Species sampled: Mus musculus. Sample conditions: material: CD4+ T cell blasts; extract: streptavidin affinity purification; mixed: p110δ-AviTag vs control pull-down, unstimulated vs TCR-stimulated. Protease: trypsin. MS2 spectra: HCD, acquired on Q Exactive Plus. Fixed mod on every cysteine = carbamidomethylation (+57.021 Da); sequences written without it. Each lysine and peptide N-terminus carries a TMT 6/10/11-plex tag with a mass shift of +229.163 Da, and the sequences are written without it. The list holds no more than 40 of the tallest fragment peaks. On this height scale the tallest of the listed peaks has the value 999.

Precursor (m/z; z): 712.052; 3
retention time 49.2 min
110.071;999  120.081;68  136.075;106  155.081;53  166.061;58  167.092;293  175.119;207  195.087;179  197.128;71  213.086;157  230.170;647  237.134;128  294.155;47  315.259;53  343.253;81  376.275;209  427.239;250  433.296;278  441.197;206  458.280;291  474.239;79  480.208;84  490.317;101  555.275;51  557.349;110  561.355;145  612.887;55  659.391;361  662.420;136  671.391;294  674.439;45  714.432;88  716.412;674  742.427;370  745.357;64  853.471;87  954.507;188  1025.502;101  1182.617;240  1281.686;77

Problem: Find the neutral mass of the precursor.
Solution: 2133.134 Da, where the mass equals 3 times (m/z − 1.00728).

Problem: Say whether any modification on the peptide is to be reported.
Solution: No, nothing to report.

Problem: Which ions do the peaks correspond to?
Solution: 376.275 y(1), 433.296 y(2), 659.391 y(4), 716.412 y(5), 853.471 y(6), 427.239 y(6)(2+), 343.253 b(1), 458.280 b(2), 557.349 b(3), 671.391 b(4), 742.427 b(5), 954.507 b(7), 1182.617 b(9), 1281.686 b(10), 315.259 a(1), 714.432 a(5), 155.081 int GP, 167.092 int HG-CO, 195.087 int HG, 213.086 int PD, 237.134 int VH, 294.155 int VHG, 441.197 int PDID, 110.071 H immonium, 230.170 intact tag

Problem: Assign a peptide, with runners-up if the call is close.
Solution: LDVNAPDIDVHGPEGK - near certain, 99%